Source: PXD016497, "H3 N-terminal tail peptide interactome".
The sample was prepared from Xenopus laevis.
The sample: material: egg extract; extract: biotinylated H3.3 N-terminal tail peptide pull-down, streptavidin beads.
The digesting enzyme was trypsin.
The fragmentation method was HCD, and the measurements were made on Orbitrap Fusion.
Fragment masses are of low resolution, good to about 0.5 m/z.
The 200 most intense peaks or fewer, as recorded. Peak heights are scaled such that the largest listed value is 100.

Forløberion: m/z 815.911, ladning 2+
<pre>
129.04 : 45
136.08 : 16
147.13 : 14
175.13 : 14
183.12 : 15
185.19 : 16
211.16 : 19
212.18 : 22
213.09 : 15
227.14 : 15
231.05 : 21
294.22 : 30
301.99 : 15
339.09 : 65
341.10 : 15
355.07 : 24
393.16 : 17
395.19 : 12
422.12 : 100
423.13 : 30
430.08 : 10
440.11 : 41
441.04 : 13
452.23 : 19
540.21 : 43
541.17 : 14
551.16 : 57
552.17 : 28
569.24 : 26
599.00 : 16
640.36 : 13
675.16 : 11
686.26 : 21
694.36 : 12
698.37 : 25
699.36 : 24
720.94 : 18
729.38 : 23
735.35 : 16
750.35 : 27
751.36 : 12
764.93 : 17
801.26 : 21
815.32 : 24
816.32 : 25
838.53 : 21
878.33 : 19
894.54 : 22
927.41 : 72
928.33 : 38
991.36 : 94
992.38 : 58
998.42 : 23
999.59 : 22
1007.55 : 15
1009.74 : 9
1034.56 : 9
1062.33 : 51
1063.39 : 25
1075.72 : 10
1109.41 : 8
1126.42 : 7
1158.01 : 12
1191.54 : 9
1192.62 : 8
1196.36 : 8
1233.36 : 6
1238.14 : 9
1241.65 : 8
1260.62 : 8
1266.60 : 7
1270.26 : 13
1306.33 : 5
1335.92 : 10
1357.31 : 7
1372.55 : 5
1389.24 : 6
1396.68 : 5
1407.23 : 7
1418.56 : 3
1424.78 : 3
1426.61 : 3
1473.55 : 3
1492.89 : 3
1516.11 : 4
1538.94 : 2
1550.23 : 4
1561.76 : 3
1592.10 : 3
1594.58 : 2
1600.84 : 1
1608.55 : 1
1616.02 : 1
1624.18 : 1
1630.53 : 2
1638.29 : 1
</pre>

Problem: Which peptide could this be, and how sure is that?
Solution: (pyro)-QVQTEAPGSPIFVM(ox)K 0.99

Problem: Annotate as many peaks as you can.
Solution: 147.13: y1, 294.22: y2, 393.16: y3, 540.21: y4, 750.35: y6, 894.54: y8, 991.36: y9, 1062.33: y10, 1191.54: y11, 211.16: b2, 339.09: b3, 440.11: b4, 569.24: b5, 640.36: b6, 129.04: y1-H2O, 422.12: b4-H2O, 551.16: b5-H2O, 183.12: a2, 423.13: b4-H2O isotope, 441.04: b4 isotope, 751.36: y6 isotope, 992.38: y9 isotope, 1063.39: y10 isotope, 1192.62: y11 isotope

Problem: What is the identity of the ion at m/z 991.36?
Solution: m/z 991.36 is due to y9, that is, the last 9 residues (PGSPIFVMK), charge 1+.